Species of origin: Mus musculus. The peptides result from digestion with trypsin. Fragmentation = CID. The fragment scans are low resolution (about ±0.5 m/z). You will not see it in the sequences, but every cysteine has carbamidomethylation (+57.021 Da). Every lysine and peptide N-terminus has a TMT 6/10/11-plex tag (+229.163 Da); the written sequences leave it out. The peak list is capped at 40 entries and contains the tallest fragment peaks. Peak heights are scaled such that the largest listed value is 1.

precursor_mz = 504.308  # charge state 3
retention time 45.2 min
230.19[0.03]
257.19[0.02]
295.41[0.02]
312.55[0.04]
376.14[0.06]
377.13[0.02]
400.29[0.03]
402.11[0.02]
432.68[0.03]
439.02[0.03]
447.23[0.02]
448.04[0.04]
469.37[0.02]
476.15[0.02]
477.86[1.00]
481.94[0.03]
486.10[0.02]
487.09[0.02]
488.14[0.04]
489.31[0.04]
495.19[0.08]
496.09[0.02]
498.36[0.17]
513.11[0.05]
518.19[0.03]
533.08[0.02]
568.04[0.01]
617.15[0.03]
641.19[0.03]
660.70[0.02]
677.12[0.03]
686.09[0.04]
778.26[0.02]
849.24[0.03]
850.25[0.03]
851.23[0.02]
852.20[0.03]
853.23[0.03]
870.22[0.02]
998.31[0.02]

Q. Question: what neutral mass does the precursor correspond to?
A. The calculation (m/z − 1.00728) × 3 returns 1509.902 Da.

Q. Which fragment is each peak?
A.
mz,ion
376.14,y1
513.11,y2
257.19,y2(2+)
641.19,y3
686.09,b4
400.29,b5(2+)
495.19,y2-H2O
498.36,precursor-H2O(3+)
377.13,y1+i
496.09,y2-H2O+i

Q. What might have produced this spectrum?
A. QTLNIAQHK
Certainty: very high
Not ruled out: n/a

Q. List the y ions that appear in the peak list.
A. y1, y2 and y3.

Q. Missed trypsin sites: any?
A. No.

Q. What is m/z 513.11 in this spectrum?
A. That's y2 at m/z 513.11, in other words the last 2 residues (HK), charge 1+.

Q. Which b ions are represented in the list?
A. b4 and b5.